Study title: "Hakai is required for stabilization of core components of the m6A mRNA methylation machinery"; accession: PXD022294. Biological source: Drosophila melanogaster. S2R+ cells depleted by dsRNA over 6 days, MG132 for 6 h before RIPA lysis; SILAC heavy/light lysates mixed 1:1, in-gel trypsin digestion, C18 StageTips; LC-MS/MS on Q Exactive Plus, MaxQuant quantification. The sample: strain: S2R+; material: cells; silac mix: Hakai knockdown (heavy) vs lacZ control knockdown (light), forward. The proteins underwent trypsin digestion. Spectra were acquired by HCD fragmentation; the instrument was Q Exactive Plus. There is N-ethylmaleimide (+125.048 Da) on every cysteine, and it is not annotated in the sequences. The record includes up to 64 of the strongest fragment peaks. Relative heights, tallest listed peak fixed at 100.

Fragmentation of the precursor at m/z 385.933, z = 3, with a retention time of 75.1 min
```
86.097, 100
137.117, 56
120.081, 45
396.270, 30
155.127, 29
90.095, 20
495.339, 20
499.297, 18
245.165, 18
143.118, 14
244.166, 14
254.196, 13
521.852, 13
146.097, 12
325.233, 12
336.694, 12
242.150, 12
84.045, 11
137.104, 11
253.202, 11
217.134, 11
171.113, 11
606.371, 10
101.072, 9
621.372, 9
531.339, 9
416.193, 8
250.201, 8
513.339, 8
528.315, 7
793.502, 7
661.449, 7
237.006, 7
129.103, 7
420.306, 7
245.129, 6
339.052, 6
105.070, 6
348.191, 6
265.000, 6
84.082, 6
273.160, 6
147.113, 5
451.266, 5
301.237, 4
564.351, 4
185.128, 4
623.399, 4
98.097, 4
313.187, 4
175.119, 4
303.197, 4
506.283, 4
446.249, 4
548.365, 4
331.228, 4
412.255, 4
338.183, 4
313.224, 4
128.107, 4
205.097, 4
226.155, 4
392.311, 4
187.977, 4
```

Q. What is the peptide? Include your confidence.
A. LK[Label:13C(6)15N(2)]IGLQVAAVK[Label:13C(6)15N(2)]
How sure: 0.99
Not ruled out: nothing close

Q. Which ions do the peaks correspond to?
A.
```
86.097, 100 [imm L/I]
137.117, 56 [y1-H2O]
120.081, 45 [?]
396.270, 30 [y4]
155.127, 29 [y1]
90.095, 20 [?]
495.339, 20 [y5]
499.297, 18 [?]
245.165, 18 [?]
143.118, 14 [?]
244.166, 14 [?]
254.196, 13 [y2]
521.852, 13 [y10^2]
146.097, 12 [?]
325.233, 12 [y3]
336.694, 12 [?]
242.150, 12 [int VAA]
84.045, 11 [imm Q-NH3]
137.104, 11 [?]
253.202, 11 [?]
217.134, 11 [?]
171.113, 11 [?]
606.371, 10 [y6-NH3]
101.072, 9 [imm Q]
621.372, 9 [?]
531.339, 9 [?]
416.193, 8 [?]
250.201, 8 [b2]
513.339, 8 [y10-NH3^2]
528.315, 7 [?]
793.502, 7 [y8]
661.449, 7 [b6]
237.006, 7 [?]
129.103, 7 [?]
420.306, 7 [b4]
245.129, 6 [?]
339.052, 6 [?]
105.070, 6 [?]
348.191, 6 [?]
265.000, 6 [?]
84.082, 6 [?]
273.160, 6 [?]
147.113, 5 [?]
451.266, 5 [?]
301.237, 4 [?]
564.351, 4 [?]
185.128, 4 [?]
623.399, 4 [y6]
98.097, 4 [?]
313.187, 4 [?]
175.119, 4 [?]
303.197, 4 [?]
506.283, 4 [?]
446.249, 4 [?]
548.365, 4 [?]
331.228, 4 [b6^2]
412.255, 4 [int IGLQ]
338.183, 4 [?]
313.224, 4 [?]
128.107, 4 [?]
205.097, 4 [?]
226.155, 4 [?]
392.311, 4 [a4]
187.977, 4 [?]
```

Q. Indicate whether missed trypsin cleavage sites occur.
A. None present.

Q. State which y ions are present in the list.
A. y1, y2, y3, y4, y5, y6, y8 and y10.

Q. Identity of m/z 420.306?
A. The identity of the m/z 420.306 peak is b4: the first 4 residues (LKIG), charge 1+.

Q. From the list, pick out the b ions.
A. b2, b4 and b6.